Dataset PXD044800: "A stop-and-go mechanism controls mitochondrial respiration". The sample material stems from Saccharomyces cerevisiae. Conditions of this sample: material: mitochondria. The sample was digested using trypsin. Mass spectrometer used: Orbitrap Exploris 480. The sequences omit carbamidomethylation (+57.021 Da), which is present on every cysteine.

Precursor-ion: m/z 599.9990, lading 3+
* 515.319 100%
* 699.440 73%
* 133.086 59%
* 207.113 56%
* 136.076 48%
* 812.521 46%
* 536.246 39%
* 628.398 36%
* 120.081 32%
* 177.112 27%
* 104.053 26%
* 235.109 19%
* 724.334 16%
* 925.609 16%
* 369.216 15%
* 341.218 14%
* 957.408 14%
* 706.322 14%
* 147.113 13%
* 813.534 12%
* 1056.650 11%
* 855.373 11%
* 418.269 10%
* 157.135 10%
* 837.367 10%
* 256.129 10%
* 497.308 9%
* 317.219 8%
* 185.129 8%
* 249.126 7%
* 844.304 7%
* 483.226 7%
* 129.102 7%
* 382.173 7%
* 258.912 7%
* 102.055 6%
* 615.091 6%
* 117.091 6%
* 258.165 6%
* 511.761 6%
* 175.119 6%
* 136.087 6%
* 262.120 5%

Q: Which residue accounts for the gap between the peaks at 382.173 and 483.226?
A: The distance between the peaks is 101.053, which fits the residue mass of threonine (T), 101.048.

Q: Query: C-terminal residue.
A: Lysine, written K.

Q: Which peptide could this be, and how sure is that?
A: AYFTSATMIIAIPTGIK (99%)

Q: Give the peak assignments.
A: {"y1+ +K": 147.11, "y3+ +GI": 317.22, "y4+ +T": 418.27, "y5+ +P": 515.32, "y5++": 258.17, "y6+ +I": 628.40, "y7+ +A": 699.44, "y8+ +I": 812.52, "y9+ +I": 925.61, "y10+ +M": 1056.65, "b2+ +AY": 235.11, "b3+ +F": 382.17, "b4+ +T": 483.23, "y1-H2O+": 129.10, "y5-H2O+": 497.31, "y7-H2O++": 341.22, "b7-H2O+": 724.33, "b8-H2O+": 855.37, "a2+": 207.11, "IA-CO internal": 157.14, "IA internal": 185.13, "FT internal": 249.13, "PTG internal": 256.13, "IPTG internal": 369.22, "immonium M": 104.05, "immonium F": 120.08, "immonium Y": 136.08}